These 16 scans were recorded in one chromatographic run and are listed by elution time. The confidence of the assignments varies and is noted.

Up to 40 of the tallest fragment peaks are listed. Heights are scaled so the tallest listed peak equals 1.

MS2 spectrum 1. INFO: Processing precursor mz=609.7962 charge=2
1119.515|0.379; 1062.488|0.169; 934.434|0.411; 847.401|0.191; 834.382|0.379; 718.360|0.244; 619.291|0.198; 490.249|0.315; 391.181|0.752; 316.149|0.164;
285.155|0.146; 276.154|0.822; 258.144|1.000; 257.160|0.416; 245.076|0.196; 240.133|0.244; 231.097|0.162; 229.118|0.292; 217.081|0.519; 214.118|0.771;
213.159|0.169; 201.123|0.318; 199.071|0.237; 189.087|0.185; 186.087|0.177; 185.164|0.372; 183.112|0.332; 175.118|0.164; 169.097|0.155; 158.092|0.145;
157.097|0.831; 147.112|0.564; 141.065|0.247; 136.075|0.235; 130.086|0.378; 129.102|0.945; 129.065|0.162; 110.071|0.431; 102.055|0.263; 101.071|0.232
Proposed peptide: VGGASEVEVN(+0.98)EK
Reliability: 0.99
Error: +0.2 ppm
Neutral mass: 1217.578 Da
Peak identities: 147.11 = y1 | 276.15 = y2 | 391.18 = y3 | 490.25 = y4 | 619.29 = y5 | 718.36 = y6 | 847.40 = y7 | 934.43 = y8 | 1062.49 = y10 | 1119.52 = y11 | 157.10 = b2 | 214.12 = b3 | 285.16 = b4 | 130.09 = y1-NH3 | 258.14 = y2-H2O | 129.10 = a2 | 257.16 = a4 | 101.07 = int(GA-CO) | 129.07 = int(GA) | 186.09 = int(GGA) | 189.09 = int(SE-CO) | 199.07 = int(SE-H2O) | 201.12 = int(EV-CO) | 217.08 = int(SE) | 229.12 = int(EV) | 245.08 = int(N(+0.98)E) | 316.15 = int(SEV) | 102.06 = imm(E)

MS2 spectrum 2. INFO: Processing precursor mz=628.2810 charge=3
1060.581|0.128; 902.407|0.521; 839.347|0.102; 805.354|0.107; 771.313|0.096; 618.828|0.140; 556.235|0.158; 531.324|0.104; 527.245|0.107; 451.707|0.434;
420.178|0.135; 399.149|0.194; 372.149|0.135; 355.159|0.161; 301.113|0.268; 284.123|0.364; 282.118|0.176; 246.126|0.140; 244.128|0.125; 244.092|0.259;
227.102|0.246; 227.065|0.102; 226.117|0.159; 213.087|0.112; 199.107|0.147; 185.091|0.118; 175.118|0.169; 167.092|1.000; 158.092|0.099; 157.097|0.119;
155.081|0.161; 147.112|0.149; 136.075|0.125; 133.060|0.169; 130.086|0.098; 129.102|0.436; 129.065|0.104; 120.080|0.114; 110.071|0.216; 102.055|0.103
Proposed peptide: DQGAP(+15.99)APEGAAPGEDKDEL
Reliability: 0.35
Neutral mass: 1881.821 Da
Peak identities: 805.35 = y7 | 902.41 = y8 | 451.71 = y8^2+ | 244.09 = b2 | 301.11 = b3 | 372.15 = b4 | 556.24 = b6 | 839.35 = b9 | 227.07 = b2-NH3 | 226.12 = int(APG) | 284.12 = int(PEG) | 355.16 = int(APEG) | 399.15 = int(PGED) | 527.25 = int(PGEDK) | 102.06 = imm(E)

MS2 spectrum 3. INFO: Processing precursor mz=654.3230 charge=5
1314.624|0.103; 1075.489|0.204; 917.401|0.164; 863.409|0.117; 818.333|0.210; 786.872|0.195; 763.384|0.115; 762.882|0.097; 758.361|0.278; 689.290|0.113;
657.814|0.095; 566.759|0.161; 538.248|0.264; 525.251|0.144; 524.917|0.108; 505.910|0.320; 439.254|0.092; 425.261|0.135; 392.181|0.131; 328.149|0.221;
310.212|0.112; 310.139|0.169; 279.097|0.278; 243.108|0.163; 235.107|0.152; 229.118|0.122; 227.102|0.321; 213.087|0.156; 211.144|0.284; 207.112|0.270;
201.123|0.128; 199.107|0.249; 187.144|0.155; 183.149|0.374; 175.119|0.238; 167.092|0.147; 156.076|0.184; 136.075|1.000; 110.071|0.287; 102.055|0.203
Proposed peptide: YASIC(+57.02)QQH(+57.02)GLVPIVEPETLPDGEHDLHR
Reliability: 0.35
Neutral mass: 3266.579 Da
Peak identities: 175.12 = y1 | 425.26 = y3 | 863.41 = y7 | 1075.49 = y9 | 538.25 = y9^2+ | 758.36 = y13^2+ | 505.91 = y13^3+ | 235.11 = b2 | 1314.62 = b11 | 657.81 = b11^2+ | 762.88 = b13^2+ | 207.11 = a2 | 183.15 = int(PI-CO) | 199.11 = int(EP-CO) | 201.12 = int(SI) | 211.14 = int(PI) | 213.09 = int(PD) | 227.10 = int(EP) | 229.12 = int(VE) | 310.14 = int(PET-H2O) | 310.21 = int(LVP) | 328.15 = int(PET) | 439.25 = int(PIVE) | 102.06 = imm(E) | 110.07 = imm(H) | 136.08 = imm(Y) | 763.38 = b13^2+ isotope

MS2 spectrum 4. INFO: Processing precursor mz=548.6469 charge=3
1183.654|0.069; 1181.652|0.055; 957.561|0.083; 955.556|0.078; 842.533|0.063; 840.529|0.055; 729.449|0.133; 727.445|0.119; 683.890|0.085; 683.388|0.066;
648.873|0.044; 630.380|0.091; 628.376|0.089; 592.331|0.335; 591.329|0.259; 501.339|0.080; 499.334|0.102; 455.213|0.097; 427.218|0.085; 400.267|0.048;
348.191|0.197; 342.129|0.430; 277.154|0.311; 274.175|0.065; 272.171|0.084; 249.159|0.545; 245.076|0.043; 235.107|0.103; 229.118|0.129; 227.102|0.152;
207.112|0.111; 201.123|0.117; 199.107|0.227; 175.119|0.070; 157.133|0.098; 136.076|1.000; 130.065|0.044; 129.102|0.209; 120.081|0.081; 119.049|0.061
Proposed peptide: IYALPEDIVEVKPR isolated at M+2
Reliability: 0.99
Neutral mass: 1642.919 Da (M+2 peak)
Peak identities: 175.12 = y1 | 272.17 = y2 | 400.27 = y3 | 499.33 = y4 | 628.38 = y5 | 727.45 = y6 | 840.53 = y7 | 955.56 = y8 | 1181.65 = y10 | 591.33 = y10^2+ | 683.39 = y12^2+ | 277.15 = b2 | 348.19 = b3 | 249.16 = a2 | 199.11 = int(PE-CO) | 201.12 = int(DI-CO) | 207.11 = int(YA-CO) | 227.10 = int(PE) | 229.12 = int(DI) | 235.11 = int(YA) | 245.08 = int(ED) | 342.13 = int(PED) | 455.21 = int(LPED) | 136.08 = imm(Y) | 683.89 = y12^2+ isotope

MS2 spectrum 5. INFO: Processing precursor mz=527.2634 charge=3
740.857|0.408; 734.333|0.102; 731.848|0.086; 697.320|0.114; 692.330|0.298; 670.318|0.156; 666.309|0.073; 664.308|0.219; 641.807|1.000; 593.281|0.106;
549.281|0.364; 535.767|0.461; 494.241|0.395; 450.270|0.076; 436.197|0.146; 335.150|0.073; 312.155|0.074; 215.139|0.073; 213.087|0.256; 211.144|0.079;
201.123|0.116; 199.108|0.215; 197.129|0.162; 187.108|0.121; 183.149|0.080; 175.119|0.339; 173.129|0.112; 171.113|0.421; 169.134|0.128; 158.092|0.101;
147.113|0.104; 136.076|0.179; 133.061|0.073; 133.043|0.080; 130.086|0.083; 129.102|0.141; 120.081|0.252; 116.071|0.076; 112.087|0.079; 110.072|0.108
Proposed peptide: VPTPDVSVVDLTC(+57.02)R + a sodium ion in place of a proton (+21.982 Da) (site open)
Reliability: 0.90
Neutral mass: 1578.768 Da
Peak identities: 175.12 = y1 | 335.15 = y2 | 436.20 = y3 | 549.28 = y4 | 664.31 = y5 | 593.28 = y10^2+ | 641.81 = y11^2+ | 692.33 = y12^2+ | 740.86 = y13^2+ | 494.24 = y13^3+ | 197.13 = b2 | 158.09 = y1-NH3 | 731.85 = y13-H2O^2+ | 169.13 = a2 | 171.11 = int(PT-CO) | 187.11 = int(VS) | 199.11 = int(PT) | 215.14 = int(LT) | 112.09 = imm(R-NH3) | 133.04 = imm(C(cam))

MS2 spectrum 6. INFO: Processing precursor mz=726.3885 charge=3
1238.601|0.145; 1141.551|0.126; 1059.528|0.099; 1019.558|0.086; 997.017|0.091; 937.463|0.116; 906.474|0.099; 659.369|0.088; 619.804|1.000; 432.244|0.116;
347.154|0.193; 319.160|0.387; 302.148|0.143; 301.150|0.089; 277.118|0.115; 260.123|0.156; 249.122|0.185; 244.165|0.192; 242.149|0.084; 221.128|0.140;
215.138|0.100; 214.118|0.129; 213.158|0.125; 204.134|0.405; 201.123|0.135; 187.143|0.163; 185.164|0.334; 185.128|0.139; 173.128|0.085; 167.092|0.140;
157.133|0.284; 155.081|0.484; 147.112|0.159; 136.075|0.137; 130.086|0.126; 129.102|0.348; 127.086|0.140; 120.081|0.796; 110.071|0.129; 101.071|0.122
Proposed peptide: ALANTH(+57.02)IQIVGDDLTVTNPK
Reliability: 0.35
Neutral mass: 2176.144 Da
Peak identities: 147.11 = y1 | 244.17 = y2 | 659.37 = y6 | 1059.53 = y10 | 997.02 = y18^2+ | 185.13 = b2 | 906.47 = b8 | 1019.56 = b9 | 129.10 = y1-H2O | 130.09 = y1-NH3 | 221.13 = y4-H2O^2+ | 157.13 = a2 | 101.07 = imm(Q) | 110.07 = imm(H)

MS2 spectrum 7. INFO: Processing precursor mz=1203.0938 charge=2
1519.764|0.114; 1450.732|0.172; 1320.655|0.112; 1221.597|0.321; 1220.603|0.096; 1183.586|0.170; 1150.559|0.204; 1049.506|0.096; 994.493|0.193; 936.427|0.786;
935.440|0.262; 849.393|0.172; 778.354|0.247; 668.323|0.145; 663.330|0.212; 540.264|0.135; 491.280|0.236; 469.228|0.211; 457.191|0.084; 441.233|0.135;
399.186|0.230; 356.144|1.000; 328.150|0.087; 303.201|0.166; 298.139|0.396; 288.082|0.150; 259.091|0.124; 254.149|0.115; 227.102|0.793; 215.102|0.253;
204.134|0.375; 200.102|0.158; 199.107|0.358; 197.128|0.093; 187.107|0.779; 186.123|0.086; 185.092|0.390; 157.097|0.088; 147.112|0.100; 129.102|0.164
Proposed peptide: DVTTPEEIAQVATISAN(+0.98)GDSTVGK isolated at M+1
Reliability: 0.90
Neutral mass: 2404.173 Da (M+1 peak)
Peak identities: 147.11 = y1 | 204.13 = y2 | 303.20 = y3 | 491.28 = y5 | 663.33 = y7 | 778.35 = y8 | 849.39 = y9 | 936.43 = y10 | 1049.51 = y11 | 1150.56 = y12 | 1221.60 = y13 | 1320.66 = y14 | 1519.76 = y16 | 994.49 = y20^2+ | 215.10 = b2 | 1183.59 = b11 | 129.10 = y1-H2O | 186.12 = y2-H2O | 298.14 = b3-H2O | 399.19 = b4-H2O | 1450.73 = b14-H2O | 187.11 = a2 | 157.10 = int(VG) | 199.11 = int(TP) | 200.10 = int(AQ) | 227.10 = int(PE) | 259.09 = int(EE) | 288.08 = int(N(+0.98)GD) | 328.15 = int(TPE) | 356.14 = int(PEE) | 457.19 = int(TPEE) | 469.23 = int(PEEI) | 540.26 = int(PEEIA) | 668.32 = int(PEEIAQ)

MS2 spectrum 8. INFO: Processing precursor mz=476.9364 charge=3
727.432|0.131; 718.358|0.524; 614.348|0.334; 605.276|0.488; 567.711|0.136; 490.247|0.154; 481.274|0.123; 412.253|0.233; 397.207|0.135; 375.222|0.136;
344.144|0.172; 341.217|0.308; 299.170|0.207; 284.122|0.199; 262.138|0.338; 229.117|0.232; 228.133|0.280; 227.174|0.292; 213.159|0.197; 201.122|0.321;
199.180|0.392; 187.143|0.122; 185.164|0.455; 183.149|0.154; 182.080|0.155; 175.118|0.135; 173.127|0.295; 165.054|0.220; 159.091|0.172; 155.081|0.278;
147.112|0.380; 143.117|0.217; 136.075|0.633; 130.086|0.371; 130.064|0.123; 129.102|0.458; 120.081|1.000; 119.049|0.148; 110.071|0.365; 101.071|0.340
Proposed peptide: IVQAVSLLDDLDK
Reliability: 0.99
Error: +0.1 ppm
Neutral mass: 1427.787 Da
Peak identities: 147.11 = y1 | 262.14 = y2 | 375.22 = y3 | 490.25 = y4 | 605.28 = y5 | 718.36 = y6 | 213.16 = b2 | 341.22 = b3 | 412.25 = b4 | 129.10 = y1-H2O | 130.09 = y1-NH3 | 185.16 = a2 | 299.17 = int(VQA) | 344.14 = int(LDD) | 101.07 = imm(Q)

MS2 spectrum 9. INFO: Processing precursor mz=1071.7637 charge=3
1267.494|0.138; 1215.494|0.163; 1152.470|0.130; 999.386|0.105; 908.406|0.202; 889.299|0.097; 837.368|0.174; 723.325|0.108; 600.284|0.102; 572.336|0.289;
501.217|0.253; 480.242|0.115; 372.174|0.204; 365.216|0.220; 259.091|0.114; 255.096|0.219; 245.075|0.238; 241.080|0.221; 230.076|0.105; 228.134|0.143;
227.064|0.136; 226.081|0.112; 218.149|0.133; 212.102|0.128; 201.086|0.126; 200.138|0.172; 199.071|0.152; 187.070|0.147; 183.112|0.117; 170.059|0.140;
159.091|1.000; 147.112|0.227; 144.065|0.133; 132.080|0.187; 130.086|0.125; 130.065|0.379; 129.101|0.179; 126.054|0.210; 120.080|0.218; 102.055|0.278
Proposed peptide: EGAEDEEELNVWEDNWDDEANENDFAK isolated at M+1
Reliability: 0.90
Protein: 26S proteasome complex subunit dss-1 (Bma-dss-1, A8Q8I2)
Position in protein: 39-65
Neutral mass: 3212.269 Da (M+1 peak)
Peak identities: 147.11 = y1 | 218.15 = y2 | 365.22 = y3 | 183.11 = y3^2+ | 480.24 = y4 | 723.33 = y6 | 837.37 = y7 | 908.41 = y8 | 1152.47 = y10 | 1267.49 = y11 | 999.39 = y16^2+ | 187.07 = b2 | 889.30 = b8 | 1215.49 = b11 | 129.10 = y1-H2O | 130.09 = y1-NH3 | 200.14 = y2-H2O | 102.06 = a1 | 201.09 = int(AE) | 227.06 = int(ED-H2O) | 228.13 = int(LN) | 230.08 = int(DN) | 241.08 = int(EE-H2O) | 245.08 = int(ED) | 259.09 = int(EE) | 372.17 = int(EEL) | 501.22 = int(EEEL) | 120.08 = imm(F) | 159.09 = imm(W)

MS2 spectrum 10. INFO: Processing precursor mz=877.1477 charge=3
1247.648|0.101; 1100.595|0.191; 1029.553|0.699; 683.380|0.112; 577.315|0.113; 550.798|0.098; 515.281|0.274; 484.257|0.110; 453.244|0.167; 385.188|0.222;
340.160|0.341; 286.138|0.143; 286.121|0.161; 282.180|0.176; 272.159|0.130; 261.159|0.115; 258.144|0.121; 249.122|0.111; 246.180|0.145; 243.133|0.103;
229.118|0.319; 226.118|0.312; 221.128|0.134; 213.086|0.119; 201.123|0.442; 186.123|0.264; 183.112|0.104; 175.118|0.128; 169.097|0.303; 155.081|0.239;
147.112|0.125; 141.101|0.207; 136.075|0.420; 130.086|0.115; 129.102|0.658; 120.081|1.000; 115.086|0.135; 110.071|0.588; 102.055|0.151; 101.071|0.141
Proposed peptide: (+57.02)-VETGILKPGMVVTFAPQNITTEVK
Reliability: 0.20
Other contenders: VETGILK(+57.02)PGMVVTFAPQNITTEVK 0.15
The site of the modification is ambiguous.
Neutral mass: 2628.421 Da
Peak identities, assuming the first: 147.11 = y1 | 246.18 = y2 | 577.32 = y5 | 1029.55 = y9 | 515.28 = y9^2+ | 1100.60 = y10 | 550.80 = y10^2+ | 1247.65 = y11 | 286.14 = b2 | 130.09 = y1-NH3 | 129.10 = a1 | 258.14 = a2 | 141.10 = int(AP-CO) | 155.08 = int(PG) | 169.10 = int(AP) | 183.11 = int(VT-H2O) | 201.12 = int(VT) | 221.13 = int(TF-CO) | 226.12 = int(PQ) | 229.12 = int(EV) | 249.12 = int(TF) | 272.16 = int(TGI) | 286.12 = int(PGM) | 340.16 = int(PQN) | 385.19 = int(PGMV) | 453.24 = int(PQNI) | 484.26 = int(PGMVV) | 101.07 = imm(Q) | 102.06 = imm(E) | 120.08 = imm(F)

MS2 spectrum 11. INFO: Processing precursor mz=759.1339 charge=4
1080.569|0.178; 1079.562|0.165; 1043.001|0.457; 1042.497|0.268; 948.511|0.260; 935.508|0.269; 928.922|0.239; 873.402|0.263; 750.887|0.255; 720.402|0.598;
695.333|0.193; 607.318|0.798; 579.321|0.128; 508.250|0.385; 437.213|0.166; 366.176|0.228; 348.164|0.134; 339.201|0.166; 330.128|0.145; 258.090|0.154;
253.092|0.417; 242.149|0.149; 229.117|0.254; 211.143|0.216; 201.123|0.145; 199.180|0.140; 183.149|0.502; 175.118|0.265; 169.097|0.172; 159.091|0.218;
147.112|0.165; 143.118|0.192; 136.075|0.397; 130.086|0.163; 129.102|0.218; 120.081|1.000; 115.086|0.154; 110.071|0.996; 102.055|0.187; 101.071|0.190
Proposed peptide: HDIAAVIVEPIQGEGGDNHGSPAFFQGLR isolated at M+2
Reliability: 0.90
Protein: (S)-3-amino-2-methylpropionate transaminase (Bma-gta-1, A0A0K0JG80)
Position in protein: 282-310
Neutral mass: 3032.506 Da (M+2 peak)
Peak identities: 175.12 = y1 | 935.51 = y8 | 1079.56 = y10 | 873.40 = y17^2+ | 1042.50 = y20^2+ | 695.33 = y20^3+ | 253.09 = b2 | 366.18 = b3 | 437.21 = b4 | 508.25 = b5 | 607.32 = b6 | 720.40 = b7 | 948.51 = b9 | 928.92 = y18-NH3^2+ | 348.16 = b3-H2O | 579.32 = a6 | 169.10 = int(PA) | 183.15 = int(PI-CO) | 201.12 = int(DI-CO) | 211.14 = int(PI) | 229.12 = int(DI) | 242.15 = int(IQ) | 339.20 = int(PIQ) | 101.07 = imm(Q) | 102.06 = imm(E) | 110.07 = imm(H) | 120.08 = imm(F) | 1043.00 = y20^2+ isotope | 1080.57 = y10 isotope

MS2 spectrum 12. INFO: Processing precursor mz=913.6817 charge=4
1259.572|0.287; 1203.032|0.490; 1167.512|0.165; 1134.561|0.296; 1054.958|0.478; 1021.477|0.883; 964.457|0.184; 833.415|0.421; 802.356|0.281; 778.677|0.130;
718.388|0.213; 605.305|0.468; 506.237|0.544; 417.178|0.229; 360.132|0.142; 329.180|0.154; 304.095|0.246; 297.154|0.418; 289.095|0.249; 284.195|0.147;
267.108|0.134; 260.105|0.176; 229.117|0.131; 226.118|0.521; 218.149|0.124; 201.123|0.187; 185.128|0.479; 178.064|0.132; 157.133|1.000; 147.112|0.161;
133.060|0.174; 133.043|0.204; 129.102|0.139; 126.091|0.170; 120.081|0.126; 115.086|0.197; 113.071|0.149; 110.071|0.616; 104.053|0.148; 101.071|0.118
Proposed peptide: AIVDC(+57.02)GFEHPSEVQHEC(+57.02)IPQAILGMDVLC(+57.02)QAK
Reliability: 0.45
Other contenders: AIVDC(+57.02)GFEHPSEVQHEC(+57.02)IPQAILGMDIVC(+57.02)QAK 0.45
Another sequence also explains some of the peaks.
Neutral mass: 3650.698 Da
Peak identities, assuming the first: 147.11 = y1 | 218.15 = y2 | 506.24 = y4 | 718.39 = y6 | 833.42 = y7 | 964.46 = y8 | 1021.48 = y9 | 1134.56 = y10 | 185.13 = b2 | 284.20 = b3 | 1054.96 = b18^2+ | 1167.51 = b20^2+ | 778.68 = b20^3+ | 1203.03 = b21^2+ | 802.36 = b21^3+ | 1259.57 = b22^2+ | 129.10 = y1-H2O | 201.12 = y2-NH3 | 329.18 = y3-NH3 | 157.13 = a2 | 226.12 = int(PQ) | 229.12 = int(EV) | 267.11 = int(EH) | 289.10 = int(C(+57.02)Q) | 297.15 = int(PQA) | 304.10 = int(GMD) | 360.13 = int(C(+57.02)QA) | 417.18 = int(LGMD) | 101.07 = imm(Q) | 104.05 = imm(M) | 110.07 = imm(H) | 120.08 = imm(F) | 133.04 = imm(C(cam))

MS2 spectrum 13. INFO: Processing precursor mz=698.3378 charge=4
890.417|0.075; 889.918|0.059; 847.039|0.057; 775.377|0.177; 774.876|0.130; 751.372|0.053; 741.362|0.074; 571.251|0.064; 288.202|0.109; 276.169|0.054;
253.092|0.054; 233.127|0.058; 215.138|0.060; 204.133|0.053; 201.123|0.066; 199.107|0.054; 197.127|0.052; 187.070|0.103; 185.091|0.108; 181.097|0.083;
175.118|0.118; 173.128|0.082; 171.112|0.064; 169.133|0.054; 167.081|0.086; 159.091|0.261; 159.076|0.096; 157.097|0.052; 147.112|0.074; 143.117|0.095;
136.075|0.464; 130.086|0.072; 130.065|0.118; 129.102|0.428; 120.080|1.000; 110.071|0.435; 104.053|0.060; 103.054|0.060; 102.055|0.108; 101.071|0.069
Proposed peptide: FKPTYNPYTEPSMEIFAFHDGLGK isolated at M+1
Reliability: 0.90
Neutral mass: 2789.322 Da (M+1 peak)
Peak identities: 147.11 = y1 | 204.13 = y2 | 774.88 = y14^2+ | 889.92 = y16^2+ | 276.17 = b2 | 751.37 = b6 | 129.10 = y1-H2O | 130.09 = y1-NH3 | 143.12 = int(GL-CO) | 157.10 = int(PS-CO) | 167.08 = int(PS-H2O) | 171.11 = int(GL) | 181.10 = int(PT-H2O) | 185.09 = int(PS) | 199.11 = int(PT) | 253.09 = int(HD) | 102.06 = imm(E) | 104.05 = imm(M) | 110.07 = imm(H) | 120.08 = imm(F) | 136.08 = imm(Y) | 775.38 = y14^2+ isotope | 890.42 = y16^2+ isotope

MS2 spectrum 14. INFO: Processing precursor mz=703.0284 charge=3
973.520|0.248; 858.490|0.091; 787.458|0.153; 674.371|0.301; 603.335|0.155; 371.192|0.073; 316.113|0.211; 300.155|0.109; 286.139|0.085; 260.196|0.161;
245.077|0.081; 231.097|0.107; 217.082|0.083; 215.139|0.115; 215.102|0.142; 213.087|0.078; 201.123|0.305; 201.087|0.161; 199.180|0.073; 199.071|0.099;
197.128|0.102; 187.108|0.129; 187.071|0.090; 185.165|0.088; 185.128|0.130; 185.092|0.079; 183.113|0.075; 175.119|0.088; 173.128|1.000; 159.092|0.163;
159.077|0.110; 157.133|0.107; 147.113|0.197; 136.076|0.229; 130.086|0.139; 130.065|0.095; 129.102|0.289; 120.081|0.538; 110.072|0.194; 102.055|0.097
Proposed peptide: SISSSETTELVDALAEDVLK
Reliability: 0.90
Error: +2.6 ppm
Neutral mass: 2106.063 Da
Peak identities: 147.11 = y1 | 260.20 = y2 | 603.34 = y5 | 674.37 = y6 | 787.46 = y7 | 858.49 = y8 | 973.52 = y9 | 201.12 = b2 | 129.10 = y1-H2O | 130.09 = y1-NH3 | 183.11 = b2-H2O | 173.13 = a2 | 157.13 = int(AL-CO) | 159.08 = int(DA-CO) | 185.13 = int(AL) | 187.07 = int(DA) | 187.11 = int(VD-CO) | 199.07 = int(SE-H2O) | 201.09 = int(AE) | 213.09 = int(ET-H2O) | 215.10 = int(VD) | 217.08 = int(SE) | 231.10 = int(ET) | 245.08 = int(ED) | 286.14 = int(VDA) | 300.16 = int(DAL) | 316.11 = int(AED) | 371.19 = int(DALA) | 102.06 = imm(E)

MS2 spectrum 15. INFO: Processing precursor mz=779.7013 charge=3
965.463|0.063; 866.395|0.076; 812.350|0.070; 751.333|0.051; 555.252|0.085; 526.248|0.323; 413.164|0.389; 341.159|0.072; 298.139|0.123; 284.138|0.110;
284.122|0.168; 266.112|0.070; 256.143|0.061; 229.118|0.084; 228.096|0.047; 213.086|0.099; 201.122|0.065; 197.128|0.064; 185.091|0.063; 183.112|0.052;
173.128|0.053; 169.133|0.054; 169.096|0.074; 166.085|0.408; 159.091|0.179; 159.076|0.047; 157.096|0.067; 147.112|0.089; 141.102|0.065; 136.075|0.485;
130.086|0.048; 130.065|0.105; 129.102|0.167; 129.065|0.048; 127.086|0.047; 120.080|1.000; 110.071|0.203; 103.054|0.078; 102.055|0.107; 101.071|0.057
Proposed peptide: DPAEIPWGVDGAEYVVESTGVF
Reliability: 0.90
Error: -1.2 ppm
Neutral mass: 2336.082 Da
Peak identities: 166.09 = y1 | 213.09 = b2 | 284.12 = b3 | 413.16 = b4 | 526.25 = b5 | 866.40 = b8 | 965.46 = b9 | 266.11 = b3-H2O | 185.09 = a2 | 101.07 = int(GA-CO) | 129.07 = int(GA) | 129.10 = int(GV-CO) | 141.10 = int(PA-CO) | 157.10 = int(GV) | 159.08 = int(TG) | 169.10 = int(PA) | 201.12 = int(VE-CO) | 229.12 = int(VE) | 256.14 = int(PW-CO) | 284.14 = int(PW) | 298.14 = int(PAE) | 341.16 = int(PWG) | 555.25 = int(PWGVD) | 102.06 = imm(E) | 120.08 = imm(F) | 136.08 = imm(Y) | 159.09 = imm(W)

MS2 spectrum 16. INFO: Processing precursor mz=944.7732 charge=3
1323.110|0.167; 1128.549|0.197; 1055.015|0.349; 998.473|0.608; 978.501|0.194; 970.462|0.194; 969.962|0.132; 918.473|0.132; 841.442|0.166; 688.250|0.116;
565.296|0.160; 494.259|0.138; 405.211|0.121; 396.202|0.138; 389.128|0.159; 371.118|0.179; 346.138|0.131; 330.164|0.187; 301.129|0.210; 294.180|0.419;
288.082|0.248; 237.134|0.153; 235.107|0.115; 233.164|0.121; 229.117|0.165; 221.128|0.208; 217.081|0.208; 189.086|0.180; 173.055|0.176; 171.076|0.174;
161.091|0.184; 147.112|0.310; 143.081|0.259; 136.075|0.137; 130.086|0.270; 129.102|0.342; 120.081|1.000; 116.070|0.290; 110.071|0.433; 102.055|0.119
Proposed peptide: STN(+0.98)GDTFLGGEDFDNALVHYLAAEFK
Reliability: 0.80
Neutral mass: 2831.298 Da
Peak identities: 147.11 = y1 | 294.18 = y2 | 494.26 = y4 | 565.30 = y5 | 841.44 = y7 | 978.50 = y8 | 969.96 = y17^2+ | 998.47 = y18^2+ | 1055.02 = y19^2+ | 1128.55 = y20^2+ | 189.09 = b2 | 129.10 = y1-H2O | 130.09 = y1-NH3 | 405.21 = y3-H2O | 171.08 = b2-H2O | 161.09 = a2 | 143.08 = int(AA) | 173.06 = int(N(+0.98)G) | 217.08 = int(TN(+0.98)) | 237.13 = int(VH) | 288.08 = int(N(+0.98)GD) | 301.13 = int(HY) | 389.13 = int(TN(+0.98)GD) | 102.06 = imm(E) | 110.07 = imm(H) | 120.08 = imm(F) | 136.08 = imm(Y) | 970.46 = y17^2+ isotope

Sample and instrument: Sampled organism(s): Brugia malayi. Conditions of this sample: material: microfilariae; time: microfilariae; treatment: PNGase F deglycosylation in 18O water; extract: total tryptic peptides (no enrichment). The protease here was trypsin. The measurements used Q Exactive as the mass spectrometer and HCD for fragmentation.